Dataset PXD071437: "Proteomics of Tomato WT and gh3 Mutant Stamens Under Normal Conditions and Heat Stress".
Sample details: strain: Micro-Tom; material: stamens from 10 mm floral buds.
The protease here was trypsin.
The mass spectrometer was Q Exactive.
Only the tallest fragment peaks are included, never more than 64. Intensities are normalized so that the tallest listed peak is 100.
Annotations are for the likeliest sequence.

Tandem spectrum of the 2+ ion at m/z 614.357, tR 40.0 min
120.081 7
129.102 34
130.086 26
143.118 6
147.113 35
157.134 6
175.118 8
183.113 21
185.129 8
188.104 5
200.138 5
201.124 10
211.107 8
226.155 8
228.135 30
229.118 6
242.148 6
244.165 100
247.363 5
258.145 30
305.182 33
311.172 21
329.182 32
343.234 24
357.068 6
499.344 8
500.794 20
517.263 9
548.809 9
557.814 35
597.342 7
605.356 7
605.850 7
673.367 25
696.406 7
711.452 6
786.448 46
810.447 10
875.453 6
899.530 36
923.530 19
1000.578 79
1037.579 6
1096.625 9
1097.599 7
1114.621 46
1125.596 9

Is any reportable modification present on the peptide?
Nope.

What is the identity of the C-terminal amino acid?
Lysine, i.e. K.

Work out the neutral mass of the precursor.
Result 1226.699 Da; calc: (m/z − 1.00728) × 2.

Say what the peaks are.
y1 147.11 | y3 305.18 | y5 517.26 | y6 673.37 | y7 786.45 | y8 899.53 | y9 1000.58 | y9++ 500.79 | y10 1114.62 | y10++ 557.81 | b2 228.14 | b3 329.18 | b6 711.45 | b8 923.53 | y1-H2O 129.10 | y1-NH3 130.09 | y10-NH3 1097.60 | y10-H2O++ 548.81 | b2-NH3 211.11 | b3-H2O 311.17 | a2 200.14 | p-H2O++ 605.36

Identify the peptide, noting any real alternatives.
INTLIRPDGTK [almost certain, 99%]